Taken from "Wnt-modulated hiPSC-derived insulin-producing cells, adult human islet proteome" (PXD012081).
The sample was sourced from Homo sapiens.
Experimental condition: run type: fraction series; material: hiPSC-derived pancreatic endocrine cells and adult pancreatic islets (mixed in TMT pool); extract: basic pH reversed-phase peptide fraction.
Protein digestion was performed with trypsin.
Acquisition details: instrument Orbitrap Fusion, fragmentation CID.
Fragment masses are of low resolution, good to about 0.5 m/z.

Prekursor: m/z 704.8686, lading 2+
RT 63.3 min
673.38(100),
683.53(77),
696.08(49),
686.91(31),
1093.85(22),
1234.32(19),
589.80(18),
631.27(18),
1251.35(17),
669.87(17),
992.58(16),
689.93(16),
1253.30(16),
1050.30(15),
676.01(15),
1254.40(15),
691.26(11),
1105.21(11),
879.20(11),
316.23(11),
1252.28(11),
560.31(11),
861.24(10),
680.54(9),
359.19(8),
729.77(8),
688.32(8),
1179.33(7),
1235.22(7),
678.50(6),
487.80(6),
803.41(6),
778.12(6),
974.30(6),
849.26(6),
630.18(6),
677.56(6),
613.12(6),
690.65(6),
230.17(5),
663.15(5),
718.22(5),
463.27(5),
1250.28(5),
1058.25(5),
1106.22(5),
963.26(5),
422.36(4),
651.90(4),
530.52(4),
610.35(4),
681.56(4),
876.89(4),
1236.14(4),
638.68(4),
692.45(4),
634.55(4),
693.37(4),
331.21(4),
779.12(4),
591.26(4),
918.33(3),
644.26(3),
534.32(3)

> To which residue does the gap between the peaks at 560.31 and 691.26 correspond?
The match is methionine (M): gap 130.95, residue mass 131.04.

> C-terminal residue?
Arginine, R.

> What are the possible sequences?
[+229.1629]-ESNMSTLLER
Certainty: 0.99
Also possible: n/a

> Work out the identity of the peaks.
316.23  y5^2
331.21  a1
359.19  b1
560.31  b3
631.27  y5
663.15  a4
673.38  b4-18
691.26  b4
692.45  b4 iso1
696.08  p-18^2
718.22  y6
778.12  b5
779.12  b5 iso1
849.26  y7
861.24  b6-18
879.20  b6
963.26  y8
974.30  b7-18
992.58  b7
1050.30  y9
1234.32  b9
1235.22  b9 iso1

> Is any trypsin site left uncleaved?
Zero missed sites.

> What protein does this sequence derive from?
Mitotic checkpoint serine/threonine-protein kinase BUB1 beta (BUB1B, O60566), residues 95 to 104.

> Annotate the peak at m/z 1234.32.
At m/z 1234.32: b9, corresponding to the first 9 residues (ESNMSTLLE), charge 1+.